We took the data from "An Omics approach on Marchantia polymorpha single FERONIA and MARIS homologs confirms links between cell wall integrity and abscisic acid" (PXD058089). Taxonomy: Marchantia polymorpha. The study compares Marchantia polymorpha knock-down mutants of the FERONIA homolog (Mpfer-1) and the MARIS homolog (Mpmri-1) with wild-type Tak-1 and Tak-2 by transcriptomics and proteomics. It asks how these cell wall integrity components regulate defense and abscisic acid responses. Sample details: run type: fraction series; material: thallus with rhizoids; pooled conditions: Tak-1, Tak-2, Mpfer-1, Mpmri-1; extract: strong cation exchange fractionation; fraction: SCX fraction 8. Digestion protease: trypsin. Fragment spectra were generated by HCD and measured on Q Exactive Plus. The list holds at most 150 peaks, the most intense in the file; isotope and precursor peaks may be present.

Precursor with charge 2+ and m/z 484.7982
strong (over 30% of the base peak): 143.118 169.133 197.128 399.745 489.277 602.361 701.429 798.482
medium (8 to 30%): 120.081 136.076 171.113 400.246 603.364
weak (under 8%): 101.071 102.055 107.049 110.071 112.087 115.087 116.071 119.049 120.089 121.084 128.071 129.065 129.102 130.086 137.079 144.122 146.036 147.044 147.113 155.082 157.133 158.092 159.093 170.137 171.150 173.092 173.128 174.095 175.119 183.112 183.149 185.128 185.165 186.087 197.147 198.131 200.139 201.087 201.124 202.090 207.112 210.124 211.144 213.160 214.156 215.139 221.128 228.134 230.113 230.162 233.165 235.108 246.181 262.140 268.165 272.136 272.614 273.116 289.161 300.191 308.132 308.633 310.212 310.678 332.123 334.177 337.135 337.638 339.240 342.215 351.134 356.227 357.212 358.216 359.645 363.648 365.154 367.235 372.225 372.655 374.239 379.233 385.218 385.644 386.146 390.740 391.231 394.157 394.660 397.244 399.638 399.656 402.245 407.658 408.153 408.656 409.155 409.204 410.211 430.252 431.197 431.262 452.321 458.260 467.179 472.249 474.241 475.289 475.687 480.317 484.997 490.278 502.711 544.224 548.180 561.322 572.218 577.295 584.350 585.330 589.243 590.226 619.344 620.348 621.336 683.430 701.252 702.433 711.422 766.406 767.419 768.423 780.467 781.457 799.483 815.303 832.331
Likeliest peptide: GLPVLSLNR - very high, 99%
Chemical formula: C43H77N13O12
Calculated mass: 967.5815 Da
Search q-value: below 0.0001
Measured neutral mass: 967.582 Da
Order not shown by the fragments: G1-L2
Labelled peaks: 112.087 (R-NH3 immonium), 143.118 (a2+), 144.122 (a2+ isotope), 158.092 (y1-NH3+), 169.133 (int(PV-CO)), 170.137 (int(PV-CO) isotope), 171.113 (b2+), 173.128 (int(LS-CO)), 175.119 (y1+), 183.112 (int(LS-H2O)), 183.149 (int(LP-CO)), 185.165 (int(VL-CO)), 197.128 (int(PV)), 198.131 (int(PV) isotope), 200.139 (int(LN-CO)), 201.124 (int(LS)), 211.144 (int(LP)), 213.160 (int(VL)), 228.134 (int(LN)), 268.165 (b3+), 272.136 (y2-NH3+), 289.161 (y2+), 300.191 (int(VLS)), 310.212 (int(LPV)), 339.240 (a4+), 342.215 (y6-H2O++), 367.235 (b4+), 385.218 (y3-NH3+), 390.740 (y7-H2O++), 391.231 (y7-NH3++), 397.244 (int(PVLS)), 399.745 (y7++), 400.246 (y7++ isotope), 402.245 (y3+), 452.321 (a5+), 472.249 (y4-NH3+), 480.317 (b5+), 489.277 (y4+), 490.278 (y4+ isotope), 584.350 (y5-H2O+), 585.330 (y5-NH3+), 602.361 (y5+), 603.364 (y5+ isotope), 701.429 (y6+), 702.433 (y6+ isotope), 780.467 (y7-H2O+), 781.457 (y7-NH3+), 798.482 (y7+), 799.483 (y7+ isotope)